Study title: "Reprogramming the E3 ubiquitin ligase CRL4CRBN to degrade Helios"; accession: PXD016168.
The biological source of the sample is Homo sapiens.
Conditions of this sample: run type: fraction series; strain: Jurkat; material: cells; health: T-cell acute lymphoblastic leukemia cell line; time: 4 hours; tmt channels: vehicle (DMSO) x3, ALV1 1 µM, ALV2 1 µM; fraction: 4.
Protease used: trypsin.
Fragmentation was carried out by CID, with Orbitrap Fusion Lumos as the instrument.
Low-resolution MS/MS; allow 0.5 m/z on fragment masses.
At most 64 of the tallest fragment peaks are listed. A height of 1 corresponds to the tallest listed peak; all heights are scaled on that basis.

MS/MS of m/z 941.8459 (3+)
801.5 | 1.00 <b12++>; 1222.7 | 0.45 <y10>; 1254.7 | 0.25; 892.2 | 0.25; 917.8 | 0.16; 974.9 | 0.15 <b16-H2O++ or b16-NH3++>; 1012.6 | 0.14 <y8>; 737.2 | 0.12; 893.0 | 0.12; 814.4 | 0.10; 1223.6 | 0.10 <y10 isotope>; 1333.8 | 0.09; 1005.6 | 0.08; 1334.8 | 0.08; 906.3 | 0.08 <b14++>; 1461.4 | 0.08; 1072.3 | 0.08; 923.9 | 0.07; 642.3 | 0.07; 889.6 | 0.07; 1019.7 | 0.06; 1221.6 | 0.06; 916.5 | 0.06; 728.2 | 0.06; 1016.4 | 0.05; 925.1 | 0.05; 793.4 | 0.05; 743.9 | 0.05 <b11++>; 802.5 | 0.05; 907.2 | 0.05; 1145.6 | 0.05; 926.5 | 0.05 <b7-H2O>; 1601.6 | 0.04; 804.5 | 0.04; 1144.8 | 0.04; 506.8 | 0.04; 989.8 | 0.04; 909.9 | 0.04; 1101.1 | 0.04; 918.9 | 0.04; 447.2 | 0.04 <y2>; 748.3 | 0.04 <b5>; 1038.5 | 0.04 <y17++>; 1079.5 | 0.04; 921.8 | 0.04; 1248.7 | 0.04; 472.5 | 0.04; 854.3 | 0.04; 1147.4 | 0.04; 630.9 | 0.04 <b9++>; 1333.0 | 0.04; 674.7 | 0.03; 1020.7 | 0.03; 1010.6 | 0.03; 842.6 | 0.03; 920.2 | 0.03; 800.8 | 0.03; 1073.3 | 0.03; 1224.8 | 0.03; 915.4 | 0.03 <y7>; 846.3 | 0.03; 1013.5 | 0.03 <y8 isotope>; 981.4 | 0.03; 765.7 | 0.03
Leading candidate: [TMT6plex]-GLSFNPVC[Carbamidomethyl]RPEDPLPGPSNIAK[TMT6plex] (prob. 90%)
Precursor mass error: +0.1 ppm | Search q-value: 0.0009 | Protein match: DNA repair protein REV1 (REV1, Q9UBZ9) | Protein positions: 141-162 | Protein's organism: Homo sapiens | Precursor neutral mass: 2822.516 Da | Order not shown by the fragments: G1-N5, P6-R9, P10-E11, P13-L14, G16-I20, A21-K22